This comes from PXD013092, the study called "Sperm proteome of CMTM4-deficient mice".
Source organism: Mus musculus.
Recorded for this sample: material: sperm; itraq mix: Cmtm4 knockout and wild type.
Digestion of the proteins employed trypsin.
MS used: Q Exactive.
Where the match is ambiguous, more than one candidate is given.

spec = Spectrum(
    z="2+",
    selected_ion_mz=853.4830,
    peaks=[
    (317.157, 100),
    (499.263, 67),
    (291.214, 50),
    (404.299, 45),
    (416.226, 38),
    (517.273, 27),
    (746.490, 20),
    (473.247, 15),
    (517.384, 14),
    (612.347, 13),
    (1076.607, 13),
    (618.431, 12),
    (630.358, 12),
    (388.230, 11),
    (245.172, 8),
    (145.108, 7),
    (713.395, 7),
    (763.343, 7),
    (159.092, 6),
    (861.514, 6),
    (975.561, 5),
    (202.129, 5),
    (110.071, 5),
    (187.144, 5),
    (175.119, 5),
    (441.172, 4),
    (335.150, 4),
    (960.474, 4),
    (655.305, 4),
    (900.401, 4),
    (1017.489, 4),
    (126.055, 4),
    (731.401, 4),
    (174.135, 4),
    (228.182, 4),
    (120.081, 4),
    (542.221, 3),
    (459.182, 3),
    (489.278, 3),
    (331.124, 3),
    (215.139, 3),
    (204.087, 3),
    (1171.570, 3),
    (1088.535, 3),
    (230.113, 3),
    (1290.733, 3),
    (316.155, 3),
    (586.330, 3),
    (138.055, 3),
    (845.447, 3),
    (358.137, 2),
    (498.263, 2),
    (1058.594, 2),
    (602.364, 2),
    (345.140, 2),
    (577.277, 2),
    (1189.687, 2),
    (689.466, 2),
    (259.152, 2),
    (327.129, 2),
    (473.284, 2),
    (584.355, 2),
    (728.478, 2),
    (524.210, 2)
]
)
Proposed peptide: [iTRAQ4plex]-GDVTITNDGATILK[iTRAQ4plex] - confident
PTMs: an iTRAQ 4-plex tag on the N-terminus and an iTRAQ 4-plex tag on K14 | Backbone bonds with an ion: 13 of 13 | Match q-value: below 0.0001 | Measured neutral mass: 1704.951 Da | Order not shown by the fragments: none
Explained peaks: 145.108 cleaved tag, 174.135 a1, 187.144 int. TI-CO, 202.129 b1, 215.139 int. TI, 230.113 int. GAT, 291.214 y1, 317.157 b2, 331.124 int. TND, 345.140 int. DGAT, 358.137 int. NDGA, 388.230 a3, 404.299 y2, 416.226 b3, 489.278 a4, 499.263 b4-H2O, 517.273 b4, 517.384 y3, 602.364 a5, 612.347 b5-H2O, 618.431 y4, 630.358 b5, 689.466 y5, 713.395 b6-H2O, 728.478 y6-H2O, 731.401 b6, 746.490 y6, 845.447 b7, 861.514 y7, 960.474 b8, 975.561 y8, 1017.489 b9, 1058.594 y9-H2O, 1076.607 y9, 1088.535 b10, 1171.570 b11-H2O, 1189.687 y10, 1290.733 y11